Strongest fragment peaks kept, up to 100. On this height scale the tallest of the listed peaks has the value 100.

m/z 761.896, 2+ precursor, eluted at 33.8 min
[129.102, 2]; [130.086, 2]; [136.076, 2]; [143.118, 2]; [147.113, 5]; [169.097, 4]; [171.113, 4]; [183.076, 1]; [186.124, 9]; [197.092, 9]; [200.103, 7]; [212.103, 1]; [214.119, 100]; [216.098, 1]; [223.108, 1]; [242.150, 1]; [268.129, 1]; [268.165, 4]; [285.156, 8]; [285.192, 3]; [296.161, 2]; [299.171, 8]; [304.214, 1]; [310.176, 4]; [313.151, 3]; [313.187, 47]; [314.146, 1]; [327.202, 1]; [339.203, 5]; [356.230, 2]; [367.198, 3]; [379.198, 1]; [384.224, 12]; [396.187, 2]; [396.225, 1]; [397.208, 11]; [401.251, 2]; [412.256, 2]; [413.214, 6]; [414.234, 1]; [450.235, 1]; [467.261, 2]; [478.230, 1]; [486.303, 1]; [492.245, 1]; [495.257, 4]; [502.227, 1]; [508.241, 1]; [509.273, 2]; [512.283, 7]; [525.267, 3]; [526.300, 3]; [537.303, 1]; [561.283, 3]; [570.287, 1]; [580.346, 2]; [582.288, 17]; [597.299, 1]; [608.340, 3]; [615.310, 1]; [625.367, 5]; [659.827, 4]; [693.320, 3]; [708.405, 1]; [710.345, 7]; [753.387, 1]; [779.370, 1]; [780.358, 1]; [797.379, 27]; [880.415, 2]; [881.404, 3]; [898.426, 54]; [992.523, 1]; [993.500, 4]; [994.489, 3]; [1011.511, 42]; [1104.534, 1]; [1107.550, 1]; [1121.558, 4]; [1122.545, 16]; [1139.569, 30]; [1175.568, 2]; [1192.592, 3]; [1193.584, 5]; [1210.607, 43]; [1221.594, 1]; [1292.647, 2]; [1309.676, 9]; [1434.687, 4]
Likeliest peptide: VNVAQLTSQGQSYK
Assignment confidence: almost certain, 99%
Explained intensity: 90%; Protein's organism: Synechocystis sp.; Neutral mass: 1521.777 Da; Residues the ladder does not order: V1-N2
Assignments: 129.102 = y1-H2O | 130.086 = y1-NH3 | 136.076 = immonium Y | 143.118 = internal-VA-CO | 147.113 = y1 | 171.113 = internal-VA | 186.124 = a2 | 197.092 = b2-NH3 | 200.103 = internal-AQ | 214.119 = b2 | 216.098 = internal-SQ | 242.150 = internal-QL | 285.156 = internal-NVA | 285.192 = a3 | 296.161 = b3-NH3 | 299.171 = internal-VAQ | 310.176 = y2 | 313.187 = b3 | 314.146 = internal-QGQ | 356.230 = a4 | 367.198 = b4-NH3 | 379.198 = y3-H2O | 384.224 = b4 | 397.208 = y3 | 412.256 = internal-VAQL | 413.214 = internal-NVAQ | 414.234 = internal-AQLT | 495.257 = b5-NH3 | 508.241 = y4-NH3 | 512.283 = b5 | 525.267 = y4 | 561.283 = y10-H2O(2+) | 570.287 = y10(2+) | 582.288 = y5 | 597.299 = y11-NH3(2+) | 608.340 = b6-NH3 | 625.367 = b6 | 693.320 = y6-NH3 | 708.405 = b7-H2O | 710.345 = y6 | 753.387 = prec-NH3(2+) | 779.370 = y7-H2O | 780.358 = y7-NH3 | 797.379 = y7 | 880.415 = y8-H2O | 881.404 = y8-NH3 | 898.426 = y8 | 993.500 = y9-H2O | 994.489 = y9-NH3 | 1011.511 = y9 | 1121.558 = y10-H2O | 1122.545 = y10-NH3 | 1139.569 = y10 | 1192.592 = y11-H2O | 1193.584 = y11-NH3 | 1210.607 = y11 | 1292.647 = y12-NH3 | 1309.676 = y12

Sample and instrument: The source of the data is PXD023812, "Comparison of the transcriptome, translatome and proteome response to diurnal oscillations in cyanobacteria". Sample species: Synechocystis sp. PCC 6803 substr. GT-I. Experimental condition: strain: PCC 6803 substrain GT-I; material: cells; medium: BG-11; setting: turbidostat photobioreactor, artificial day-night light regime, 7% CO2. The digesting enzyme was trypsin. Which instrument and fragmentation? Q Exactive HF and HCD.